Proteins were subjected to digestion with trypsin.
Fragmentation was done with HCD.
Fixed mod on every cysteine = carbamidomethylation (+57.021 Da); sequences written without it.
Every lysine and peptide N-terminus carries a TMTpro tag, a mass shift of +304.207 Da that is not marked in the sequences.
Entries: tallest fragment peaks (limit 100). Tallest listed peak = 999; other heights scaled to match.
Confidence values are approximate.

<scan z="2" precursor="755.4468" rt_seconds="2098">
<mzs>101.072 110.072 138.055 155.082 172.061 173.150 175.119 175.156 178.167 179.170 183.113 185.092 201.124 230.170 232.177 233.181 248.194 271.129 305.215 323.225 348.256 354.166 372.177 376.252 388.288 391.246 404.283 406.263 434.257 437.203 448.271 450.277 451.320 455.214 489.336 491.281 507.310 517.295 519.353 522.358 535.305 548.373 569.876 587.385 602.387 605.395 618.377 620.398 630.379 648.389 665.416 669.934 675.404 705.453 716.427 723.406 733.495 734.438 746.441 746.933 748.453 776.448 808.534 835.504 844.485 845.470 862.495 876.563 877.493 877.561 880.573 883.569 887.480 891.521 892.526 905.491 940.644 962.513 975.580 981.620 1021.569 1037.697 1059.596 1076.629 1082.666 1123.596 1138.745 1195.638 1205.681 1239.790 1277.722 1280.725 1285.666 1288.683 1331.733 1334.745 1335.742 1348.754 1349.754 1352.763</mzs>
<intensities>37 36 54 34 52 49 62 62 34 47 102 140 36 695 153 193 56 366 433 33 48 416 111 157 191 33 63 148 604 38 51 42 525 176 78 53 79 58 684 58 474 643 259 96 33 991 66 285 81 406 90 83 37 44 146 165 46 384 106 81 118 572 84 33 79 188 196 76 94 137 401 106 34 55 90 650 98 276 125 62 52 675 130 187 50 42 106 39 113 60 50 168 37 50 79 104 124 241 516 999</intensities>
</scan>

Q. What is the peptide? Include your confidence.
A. ETLQEGPK (0.99)

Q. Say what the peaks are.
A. y1 = 451.32, y2 = 548.37, y3 = 605.40, y4 = 734.44, y5 = 862.50, y6 = 975.58, y7 = 1076.63, b1 = 434.26, b2 = 535.31, b3 = 648.39, b4 = 776.45, b5 = 905.49, b6 = 962.51, y3-18 = 587.39, y4-18 = 716.43, y5-18 = 844.49, y5-17 = 845.47, y7-17 = 1059.60, b2-18 = 517.30, b3-18 = 630.38, b5-18 = 887.48, a1 = 406.26, a2 = 507.31, a3 = 620.40, a4 = 748.45, a5 = 877.49, prec-18^2 = 746.44, prec-17^2 = 746.93, internal-GP = 155.08, Imm-Q = 101.07, whole tag = 305.22

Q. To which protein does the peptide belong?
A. DNA excision repair protein ERCC-6-like (ERCC6L, Q2NKX8, Homo sapiens), residues 846 to 853.